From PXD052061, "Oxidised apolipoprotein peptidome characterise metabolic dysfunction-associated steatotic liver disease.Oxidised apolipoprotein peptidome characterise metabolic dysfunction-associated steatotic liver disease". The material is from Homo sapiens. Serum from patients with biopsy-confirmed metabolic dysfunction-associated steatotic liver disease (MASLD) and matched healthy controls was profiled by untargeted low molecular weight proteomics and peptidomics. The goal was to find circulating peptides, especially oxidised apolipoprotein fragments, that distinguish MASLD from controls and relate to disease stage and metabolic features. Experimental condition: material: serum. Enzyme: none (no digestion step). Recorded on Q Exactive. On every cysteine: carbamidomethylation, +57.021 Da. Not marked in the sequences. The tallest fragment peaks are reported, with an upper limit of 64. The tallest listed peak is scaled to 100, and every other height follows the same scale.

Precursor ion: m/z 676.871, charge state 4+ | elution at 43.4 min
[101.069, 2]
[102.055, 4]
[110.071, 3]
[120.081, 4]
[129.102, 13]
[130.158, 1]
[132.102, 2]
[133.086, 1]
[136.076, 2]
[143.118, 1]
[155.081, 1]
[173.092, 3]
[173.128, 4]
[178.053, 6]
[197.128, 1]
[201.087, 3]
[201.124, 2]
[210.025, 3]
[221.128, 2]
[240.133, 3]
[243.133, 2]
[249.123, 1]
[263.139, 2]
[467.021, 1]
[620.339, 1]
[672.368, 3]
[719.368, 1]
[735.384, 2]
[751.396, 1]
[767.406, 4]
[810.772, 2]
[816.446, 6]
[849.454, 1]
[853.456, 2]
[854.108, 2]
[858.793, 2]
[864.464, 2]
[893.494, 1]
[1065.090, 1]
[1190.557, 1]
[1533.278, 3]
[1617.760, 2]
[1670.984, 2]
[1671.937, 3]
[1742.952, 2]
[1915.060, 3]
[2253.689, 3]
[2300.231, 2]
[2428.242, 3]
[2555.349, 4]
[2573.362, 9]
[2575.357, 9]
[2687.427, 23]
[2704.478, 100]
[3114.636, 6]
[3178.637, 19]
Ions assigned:
y1 +L 132.10
y14 1670.98
y16 +ED 1915.06
y18²⁺ +TL 1065.09
y20 +GN 2300.23
y21³⁺ +F 816.45
b22 2573.36
y2-H2O 243.13
b2-H2O 240.13
b22-H2O 2555.35
parent-H2O⁴⁺ 672.37
immonium Q 101.07
immonium E 102.06
immonium F 120.08
Candidates, best first:
1. KEFGNTLEDKARELISRIKQSEL	0.90
Mods: none
Chemical formula: C117H198N34O39
Calculated mass: 2703.4555 Da
Matched intensity: 16%
Bond coverage: 6 of 22
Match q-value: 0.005
Precursor neutral mass: 2703.455 Da